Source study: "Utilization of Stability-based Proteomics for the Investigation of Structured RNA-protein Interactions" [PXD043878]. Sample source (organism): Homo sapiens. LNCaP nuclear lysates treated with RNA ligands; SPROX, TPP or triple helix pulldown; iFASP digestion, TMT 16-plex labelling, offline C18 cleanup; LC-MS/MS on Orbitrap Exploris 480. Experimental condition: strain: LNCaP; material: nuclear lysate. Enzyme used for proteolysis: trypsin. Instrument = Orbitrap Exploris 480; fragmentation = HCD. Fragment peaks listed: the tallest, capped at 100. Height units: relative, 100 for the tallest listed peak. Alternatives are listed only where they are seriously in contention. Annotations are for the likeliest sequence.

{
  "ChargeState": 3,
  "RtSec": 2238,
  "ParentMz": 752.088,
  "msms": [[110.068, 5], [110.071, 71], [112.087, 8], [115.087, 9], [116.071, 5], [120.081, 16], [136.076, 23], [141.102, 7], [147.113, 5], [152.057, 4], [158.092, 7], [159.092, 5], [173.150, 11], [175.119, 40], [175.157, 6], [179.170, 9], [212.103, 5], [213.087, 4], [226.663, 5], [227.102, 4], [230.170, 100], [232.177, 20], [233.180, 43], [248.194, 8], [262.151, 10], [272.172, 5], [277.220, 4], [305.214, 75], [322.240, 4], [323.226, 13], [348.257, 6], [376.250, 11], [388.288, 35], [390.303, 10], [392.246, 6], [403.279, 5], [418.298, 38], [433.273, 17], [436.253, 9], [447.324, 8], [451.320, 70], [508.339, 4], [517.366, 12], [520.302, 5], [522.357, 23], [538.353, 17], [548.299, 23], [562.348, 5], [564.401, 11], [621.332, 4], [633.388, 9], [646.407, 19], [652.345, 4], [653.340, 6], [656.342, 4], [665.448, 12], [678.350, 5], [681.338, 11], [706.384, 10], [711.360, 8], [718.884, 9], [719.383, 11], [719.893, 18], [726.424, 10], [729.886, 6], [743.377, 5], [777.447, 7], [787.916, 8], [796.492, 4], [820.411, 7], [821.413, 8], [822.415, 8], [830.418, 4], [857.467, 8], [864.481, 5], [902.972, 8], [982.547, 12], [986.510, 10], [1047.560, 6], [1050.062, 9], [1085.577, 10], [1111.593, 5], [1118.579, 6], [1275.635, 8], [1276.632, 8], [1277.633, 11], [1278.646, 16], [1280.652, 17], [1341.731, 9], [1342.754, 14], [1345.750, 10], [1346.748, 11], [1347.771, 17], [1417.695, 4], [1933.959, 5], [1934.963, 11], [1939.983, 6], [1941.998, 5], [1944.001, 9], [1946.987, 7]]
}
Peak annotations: 451.320 = y1 +K(tmtpro) | 564.401 = y2 +L | 665.448 = y3 +T | 796.492 = y4 +M | 982.547 = y6 +GE | 1111.593 = y7 +E | 433.273 = b1 +(tmtpro)-Q | 548.299 = b2 +D | 711.360 = b3 +Y | 729.886 = b7²⁺ | 902.972 = y10-NH3²⁺ | 520.302 = a2 | 136.076 = immonium Y | 305.214 = cleaved tag
Top candidate: (tmtpro)-QDYK(tmtpro)EGEMTLK(tmtpro) (0.99)
PTMs: a TMTpro tag on the N-terminus, a TMTpro tag on K4 and a TMTpro tag on K11
Chemical formula: C81[13C]21H167N17[15N]6O30S
Matched intensity: 22%
Backbone bonds with an ion: 9 of 10
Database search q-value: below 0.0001
Stretches of unproven order: G6-E7